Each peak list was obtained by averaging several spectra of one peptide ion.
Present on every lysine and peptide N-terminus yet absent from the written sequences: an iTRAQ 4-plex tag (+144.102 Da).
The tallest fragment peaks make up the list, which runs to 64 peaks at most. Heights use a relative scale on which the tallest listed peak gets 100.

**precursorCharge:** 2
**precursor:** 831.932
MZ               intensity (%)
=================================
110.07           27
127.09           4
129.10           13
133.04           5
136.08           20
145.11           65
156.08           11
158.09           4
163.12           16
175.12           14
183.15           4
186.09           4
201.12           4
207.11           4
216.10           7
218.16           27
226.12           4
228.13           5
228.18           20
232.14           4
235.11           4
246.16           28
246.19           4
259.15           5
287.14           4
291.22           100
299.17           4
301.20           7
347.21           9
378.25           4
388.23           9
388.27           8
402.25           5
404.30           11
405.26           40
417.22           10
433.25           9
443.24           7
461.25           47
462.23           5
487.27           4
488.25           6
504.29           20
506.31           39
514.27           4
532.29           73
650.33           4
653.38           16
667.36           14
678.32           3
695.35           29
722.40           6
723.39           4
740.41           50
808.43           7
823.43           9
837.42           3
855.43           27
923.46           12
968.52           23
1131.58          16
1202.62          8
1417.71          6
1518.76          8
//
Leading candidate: TTNAYLDSFTNK
Reliability: confident, 99%
Competing matches: none in contention
Modified residues: only the fixed ones; Chemical formula: C68[13C]6H115N17[15N]2O24; Bond coverage: 11 of 11
Peak annotations: y1 +K = 291.22, y2 +N = 405.26, y3 +T = 506.31, y4 +F = 653.38, y5 +S = 740.41, y6 +D = 855.43, y7 +L = 968.52, y8 +Y = 1131.58, y9 +A = 1202.62, y11 +TN = 1417.71, b1 +T = 246.16, b2 +T = 347.21, b3 +N = 461.25, b4 +A = 532.29, b5 +Y = 695.35, b6 +L = 808.43, b7 +D = 923.46, y2-NH3 = 388.23, y5-H2O = 722.40, y6-H2O = 837.42, y10-NH3++ = 650.33, b3-H2O = 443.24, b4-H2O = 514.27, b5-NH3 = 678.32, a1 = 218.16, a3 = 433.25, a4 = 504.29, a5 = 667.36, parent-NH3++ = 823.43, int(NA-CO) = 158.09, int(NA) = 186.09, int(AY-CO) = 207.11, int(TN) = 216.10, int(AY) = 235.11, int(TNA) = 287.14, int(NAYL) = 462.23, Y immonium = 136.08, cleaved tag = 145.11

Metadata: Source species: Plasmodium falciparum. Fragmentation = HCD.